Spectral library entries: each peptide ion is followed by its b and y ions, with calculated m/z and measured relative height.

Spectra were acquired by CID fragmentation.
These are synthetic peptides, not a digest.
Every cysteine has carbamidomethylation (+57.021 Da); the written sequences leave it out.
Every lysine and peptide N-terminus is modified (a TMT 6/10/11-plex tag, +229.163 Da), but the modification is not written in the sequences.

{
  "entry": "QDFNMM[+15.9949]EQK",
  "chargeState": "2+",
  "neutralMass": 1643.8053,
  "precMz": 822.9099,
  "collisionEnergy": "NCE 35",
  "mzs": [473.256, 504.334, 1141.486, 1172.564, 1287.591],
  "intensities": [999, 250, 250, 749, 250],
  "assignment": ["b2", "y2", "b7", "y7", "y8"]
}

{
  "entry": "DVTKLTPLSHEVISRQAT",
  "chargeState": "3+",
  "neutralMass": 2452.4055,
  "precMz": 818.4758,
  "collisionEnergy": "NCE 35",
  "mzs": [345.197, 444.266, 452.248, 475.262, 508.331, 520.778, 545.313, 558.855, 562.294, 564.294, 607.381, 620.836, 663.924, 669.362, 675.378, 707.440, 719.886, 774.447, 775.969, 776.428, 840.490, 890.024, 902.571, 903.489, 946.567, 955.057, 990.083, 1005.581, 1015.655, 1040.548, 1055.115, 1068.133, 1116.703, 1127.580, 1132.162, 1167.681, 1240.664, 1326.840, 1337.717, 1413.872, 1438.765, 1551.849],
  "intensities": [217, 116, 333, 58, 521, 87, 391, 999, 232, 101, 116, 29, 478, 290, 319, 348, 159, 782, 434, 246, 463, 333, 87, 463, 333, 101, 174, 116, 174, 348, 521, 116, 275, 376, 72, 43, 58, 72, 709, 58, 101, 43],
  "assignment": ["b1", "b2", "y8(2+)", "y4", "b5(2+)", "y9(2+)", "b3", "b6(2+)", "y5", "y10(2+)", "b7(2+)", "y11(2+)", "b8(2+)", "y12(2+)", "y6", "b9(2+)", "y13(2+)", "y7", "b10(2+)", "y14(2+)", "b11(2+)", "b12(2+)", "b4", "y8", "b13(2+)", "y15(2+)", "b14(2+)", "y16(2+)", "b5", "y9", "y17(2+)", "b15(2+)", "b6", "y10", "b16(2+)", "b17(2+)", "y11", "b8", "y12", "b9", "y13", "y14"]
}

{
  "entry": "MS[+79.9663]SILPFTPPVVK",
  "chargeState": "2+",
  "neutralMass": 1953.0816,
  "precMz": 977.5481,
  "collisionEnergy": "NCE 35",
  "mzs": [361.211, 376.276, 435.287, 475.344, 528.209, 557.347, 574.413, 613.889, 615.241, 670.431, 671.465, 728.325, 768.518, 797.446, 841.409, 869.566, 938.462, 1016.634, 1085.530, 1113.687, 1186.578, 1226.771, 1339.855, 1426.887, 1479.752, 1578.820],
  "intensities": [30, 230, 20, 90, 40, 20, 30, 10, 30, 30, 60, 160, 769, 20, 799, 230, 210, 40, 80, 999, 30, 220, 40, 100, 30, 60],
  "assignment": ["b1", "y1", "y6(2+)", "y2", "b2", "y8(2+)", "y3", "y9(2+)", "b3", "y10(2+)", "y4", "b4", "y5", "y12(2+)", "b5", "y6", "b6", "y7", "b7", "y8", "b8", "y9", "y10", "y11", "b11", "b12"]
}

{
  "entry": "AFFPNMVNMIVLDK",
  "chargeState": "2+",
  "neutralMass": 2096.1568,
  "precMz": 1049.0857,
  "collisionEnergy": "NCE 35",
  "mzs": [301.207, 376.276, 448.276, 491.303, 580.849, 595.344, 604.387, 703.455, 751.917, 806.440, 816.539, 825.451, 898.986, 937.480, 947.580, 1036.549, 1061.623, 1150.592, 1160.691, 1281.632, 1291.732, 1394.716, 1405.774, 1493.785, 1502.827, 1649.896, 1721.896, 1796.964],
  "intensities": [110, 999, 579, 250, 10, 699, 320, 310, 30, 150, 160, 70, 90, 230, 190, 140, 230, 120, 160, 90, 80, 150, 30, 90, 350, 80, 150, 10],
  "assignment": ["b1", "y1", "b2", "y2", "y8(2+)", "b3", "y3", "y4", "y11(2+)", "b5", "y5", "y12(2+)", "y13(2+)", "b6", "y6", "b7", "y7", "b8", "y8", "b9", "y9", "b10", "y10", "b11", "y11", "y12", "b13", "y13"]
}

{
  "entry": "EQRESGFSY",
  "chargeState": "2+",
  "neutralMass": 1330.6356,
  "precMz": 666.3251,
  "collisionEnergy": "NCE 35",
  "mzs": [269.113, 359.213, 386.711, 416.182, 423.193, 430.227, 458.738, 473.203, 487.271, 532.272, 560.235, 575.788, 643.372, 689.278, 772.415, 845.379, 859.447, 916.469, 973.437, 1063.537, 1150.569],
  "intensities": [110, 260, 80, 30, 70, 80, 100, 10, 100, 300, 50, 999, 140, 10, 30, 40, 10, 40, 210, 90, 30],
  "assignment": ["y2", "b1", "b4(2+)", "y3", "y7(2+)", "b5(2+)", "b6(2+)", "y4", "b2", "b7(2+)", "y5", "b8(2+)", "b3", "y6", "b4", "y7", "b5", "b6", "y8", "b7", "b8"]
}

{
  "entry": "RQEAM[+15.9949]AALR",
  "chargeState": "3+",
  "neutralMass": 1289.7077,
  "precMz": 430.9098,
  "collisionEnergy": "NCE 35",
  "mzs": [175.119, 322.190, 502.263, 558.805],
  "intensities": [333, 666, 666, 999],
  "assignment": ["y1", "b3(2+)", "b7(2+)", "b8(2+)"]
}

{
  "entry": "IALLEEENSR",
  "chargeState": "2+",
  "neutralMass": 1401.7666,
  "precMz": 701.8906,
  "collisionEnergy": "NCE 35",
  "mzs": [262.151, 317.643, 343.254, 376.194, 382.164, 414.291, 438.707, 495.249, 505.237, 527.375, 530.767, 634.279, 640.460, 763.322, 769.502, 876.406, 898.545, 989.490, 1027.587, 1060.527, 1141.630, 1228.662],
  "intensities": [44, 44, 560, 351, 11, 538, 33, 33, 483, 659, 33, 812, 593, 527, 911, 637, 571, 395, 428, 999, 121, 121],
  "assignment": ["y2", "y5(2+)", "b1", "y3", "y6(2+)", "b2", "y7(2+)", "y8(2+)", "y4", "b3", "y9(2+)", "y5", "b4", "y6", "b5", "y7", "b6", "y8", "b7", "y9", "b8", "b9"]
}